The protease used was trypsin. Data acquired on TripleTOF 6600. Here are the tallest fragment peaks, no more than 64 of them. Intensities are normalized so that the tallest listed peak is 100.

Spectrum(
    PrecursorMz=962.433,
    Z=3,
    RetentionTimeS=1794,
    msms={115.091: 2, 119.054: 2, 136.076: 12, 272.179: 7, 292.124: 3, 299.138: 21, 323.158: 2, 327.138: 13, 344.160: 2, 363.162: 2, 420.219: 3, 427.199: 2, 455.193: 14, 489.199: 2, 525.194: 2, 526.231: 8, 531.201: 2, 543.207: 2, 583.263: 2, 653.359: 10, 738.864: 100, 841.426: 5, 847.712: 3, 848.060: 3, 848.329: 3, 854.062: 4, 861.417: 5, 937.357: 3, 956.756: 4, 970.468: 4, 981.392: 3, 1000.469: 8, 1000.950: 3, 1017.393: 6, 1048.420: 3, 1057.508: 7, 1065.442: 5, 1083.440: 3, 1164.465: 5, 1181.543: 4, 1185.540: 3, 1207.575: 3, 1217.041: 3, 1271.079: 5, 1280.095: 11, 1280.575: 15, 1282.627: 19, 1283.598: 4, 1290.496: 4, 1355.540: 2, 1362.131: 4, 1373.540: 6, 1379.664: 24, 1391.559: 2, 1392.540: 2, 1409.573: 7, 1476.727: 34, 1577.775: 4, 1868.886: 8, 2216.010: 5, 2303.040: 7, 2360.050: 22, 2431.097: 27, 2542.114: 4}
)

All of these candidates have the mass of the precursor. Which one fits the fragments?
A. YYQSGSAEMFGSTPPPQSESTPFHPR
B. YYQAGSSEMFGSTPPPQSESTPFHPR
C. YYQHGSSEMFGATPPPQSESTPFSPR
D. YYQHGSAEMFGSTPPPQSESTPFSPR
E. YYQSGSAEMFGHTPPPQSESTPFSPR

YYQAGSSEMFGSTPPPQSESTPFHPR, listed as B. b and y ions matched to peaks: 19 for A, 23 for B, 5 for C, 4 for D and 9 for E.

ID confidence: almost certain
Fragment matches: y5 at 653.359 | y7 at 841.426 | y8 at 970.468 | y9 at 1057.508 | y11 at 1282.627 | y12 at 1379.664 | y13 at 1476.727 | y13²⁺ at 738.864 | y14 at 1577.775 | y16²⁺ at 861.417 | y17 at 1868.886 | y18²⁺ at 1000.469 | y20 at 2216.010 | y21 at 2303.040 | y22 at 2360.050 | y23 at 2431.097 | y24²⁺ at 1280.095 | b2 at 327.138 | b3 at 455.193 | b4 at 526.231 | b9 at 1017.393 | b10 at 1164.465 | b13 at 1409.573 | y24-NH3 at 2542.114 | y24-H2O²⁺ at 1271.079 | b12-H2O at 1290.496 | b13-H2O at 1391.559 | b13-NH3 at 1392.540 | a2 at 299.138 | a3 at 427.199 | p-NH3³⁺ at 956.756 | internal QAGS at 344.160 | imm Y at 136.076